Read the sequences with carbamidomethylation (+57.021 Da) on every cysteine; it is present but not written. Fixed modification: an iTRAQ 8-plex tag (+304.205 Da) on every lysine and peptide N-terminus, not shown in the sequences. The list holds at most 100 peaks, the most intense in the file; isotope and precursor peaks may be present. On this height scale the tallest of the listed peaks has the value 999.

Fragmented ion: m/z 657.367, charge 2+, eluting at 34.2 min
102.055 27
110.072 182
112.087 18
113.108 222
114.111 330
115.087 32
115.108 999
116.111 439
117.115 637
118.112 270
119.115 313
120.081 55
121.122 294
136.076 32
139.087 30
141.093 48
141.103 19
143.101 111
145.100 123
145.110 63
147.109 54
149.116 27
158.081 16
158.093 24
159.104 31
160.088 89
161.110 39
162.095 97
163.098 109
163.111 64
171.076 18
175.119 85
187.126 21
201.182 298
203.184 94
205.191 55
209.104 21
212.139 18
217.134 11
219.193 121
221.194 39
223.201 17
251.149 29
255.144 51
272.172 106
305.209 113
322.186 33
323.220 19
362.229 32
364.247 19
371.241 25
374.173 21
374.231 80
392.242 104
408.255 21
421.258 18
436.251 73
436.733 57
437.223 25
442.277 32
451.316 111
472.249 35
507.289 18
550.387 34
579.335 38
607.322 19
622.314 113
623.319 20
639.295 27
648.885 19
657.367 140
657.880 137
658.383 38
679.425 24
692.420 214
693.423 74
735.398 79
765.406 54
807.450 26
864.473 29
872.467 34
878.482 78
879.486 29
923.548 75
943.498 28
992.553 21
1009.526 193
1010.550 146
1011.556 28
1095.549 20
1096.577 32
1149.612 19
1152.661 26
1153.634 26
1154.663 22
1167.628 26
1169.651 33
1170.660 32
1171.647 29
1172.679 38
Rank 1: MADLHAVPR
How sure: 99%
Intensity explained: 60%; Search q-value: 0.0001; Source protein: Dihydropyrimidinase-related protein 3 (DPYSL3, Q14195); Protein positions: 488-496; Protein's organism: Homo sapiens
Annotated peaks:
115.108	reporter ion
117.115	reporter ion
116.111	reporter ion
114.111	reporter ion
119.115	reporter ion
121.122	reporter ion
118.112	reporter ion
113.108	reporter ion
692.420	y6
110.072	imm(H)
657.367	prec(2+)
622.314	b3
272.172	y2
175.119	y1
735.398	b4
878.482	y8
693.423	y6+i
436.251	b1
436.733	b5(2+)
255.144	y2-NH3
579.335	y5
472.249	b6(2+)
872.467	b5
322.186	int(LHA)
442.277	y4
879.486	y8+i
943.498	b6
807.450	y7
371.241	y3
158.093	y1-NH3
408.255	a1
623.319	b3+i
112.087	imm(R-NH3)
421.258	int(LHAV)
507.289	b2

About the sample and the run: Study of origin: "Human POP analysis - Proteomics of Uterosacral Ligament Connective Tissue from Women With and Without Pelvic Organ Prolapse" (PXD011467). The sample was obtained from Homo sapiens. The sample: material: uterosacral ligament connective tissue. The protease used was trypsin. The spectra were recorded on Q Exactive.